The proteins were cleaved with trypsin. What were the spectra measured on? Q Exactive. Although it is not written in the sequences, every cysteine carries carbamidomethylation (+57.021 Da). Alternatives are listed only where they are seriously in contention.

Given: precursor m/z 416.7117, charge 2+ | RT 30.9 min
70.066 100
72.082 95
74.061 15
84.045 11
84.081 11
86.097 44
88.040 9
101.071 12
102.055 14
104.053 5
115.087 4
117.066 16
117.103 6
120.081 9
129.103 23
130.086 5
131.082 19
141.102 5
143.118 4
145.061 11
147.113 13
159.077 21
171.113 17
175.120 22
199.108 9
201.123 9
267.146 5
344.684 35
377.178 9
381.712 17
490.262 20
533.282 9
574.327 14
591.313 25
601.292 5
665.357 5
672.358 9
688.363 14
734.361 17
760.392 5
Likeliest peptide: GSPTLSDR - high, 98%
Modifications: none
Calculated mass: 831.4086 Da
Precursor error: +0.2 ppm
Explained intensity: 51%
Cleavages seen: 5 of 7
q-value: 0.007
From protein: Uncharacterized protein (THAPSDRAFT_268713, B8BZQ3)
Residues: 162-169
Labelled peaks: immonium P = 70.066; immonium T = 74.061; immonium L/I = 86.097; immonium D = 88.040; a2 = 117.066; b2 = 145.061; int. PT-CO = 171.113; y1 = 175.120; int. PT = 199.108; int. LS = 201.123; y6++ = 344.684; y3 = 377.178; y4 = 490.262; y5 = 591.313; y6 = 688.363